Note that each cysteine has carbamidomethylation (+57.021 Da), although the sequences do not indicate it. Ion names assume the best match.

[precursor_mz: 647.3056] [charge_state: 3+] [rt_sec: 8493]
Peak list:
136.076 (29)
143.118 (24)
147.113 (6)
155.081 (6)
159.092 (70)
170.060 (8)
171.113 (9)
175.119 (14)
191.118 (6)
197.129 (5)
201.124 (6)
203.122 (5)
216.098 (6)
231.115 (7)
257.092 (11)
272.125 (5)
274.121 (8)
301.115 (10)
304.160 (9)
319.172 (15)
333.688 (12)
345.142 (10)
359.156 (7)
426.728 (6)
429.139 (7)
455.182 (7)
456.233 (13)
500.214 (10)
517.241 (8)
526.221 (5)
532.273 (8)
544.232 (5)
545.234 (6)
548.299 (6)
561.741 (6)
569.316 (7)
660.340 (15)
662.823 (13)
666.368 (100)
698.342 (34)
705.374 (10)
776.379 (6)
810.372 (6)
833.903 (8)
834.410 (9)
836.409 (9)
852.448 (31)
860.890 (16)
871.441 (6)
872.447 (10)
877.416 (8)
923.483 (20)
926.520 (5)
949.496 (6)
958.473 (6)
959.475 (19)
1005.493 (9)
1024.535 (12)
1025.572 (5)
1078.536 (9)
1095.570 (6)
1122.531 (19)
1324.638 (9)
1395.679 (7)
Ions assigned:
y1 +R: 175.119
y3 +GS: 319.172
y4 +H: 456.233
y5 +L: 569.316
y6 +P: 666.368
y6(2+): 333.688
y7 +W: 852.448
y7(2+): 426.728
y8 +A: 923.483
y9 +T: 1024.535
y10 +A: 1095.570
y13 +GGD: 1324.638
y13(2+): 662.823
y14 +A: 1395.679
y14(2+): 698.342
y16(2+) +GV: 776.379
y17(2+) +D: 833.903
y18(2+) +S: 877.416
b2 +WS: 274.121
b5 +DGV: 545.234
y10-17: 1078.536
a5: 517.241
internal VA-28: 143.118
internal VA: 171.113
internal DGV: 272.125
internal AGGD: 301.115
internal GDAT: 345.142
internal SDGV: 359.156
immonium W: 159.092
y17(2+) 13C: 834.410
Peptide candidates:
1. WSDGVAGGDATAWPLHGSR: 0.99
Modified residues: none; Elemental formula: C85H122N26O27; Calculated mass: 1938.8973 Da; Explained intensity: 62%; Bond coverage: 14 of 18; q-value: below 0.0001; Precursor neutral mass: 1938.895 Da; Order not shown by the fragments: G4-V5, G7-D9, G17-S18

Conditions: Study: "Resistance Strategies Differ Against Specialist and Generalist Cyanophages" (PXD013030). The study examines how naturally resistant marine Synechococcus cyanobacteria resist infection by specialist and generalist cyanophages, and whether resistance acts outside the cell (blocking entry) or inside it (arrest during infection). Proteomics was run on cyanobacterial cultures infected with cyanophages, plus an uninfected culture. Experimental condition: organism: Synechococcus; treatment: uninfected. The proteins were cleaved with trypsin. The peptide ions were fragmented by HCD; the mass spectrometer was Q Exactive.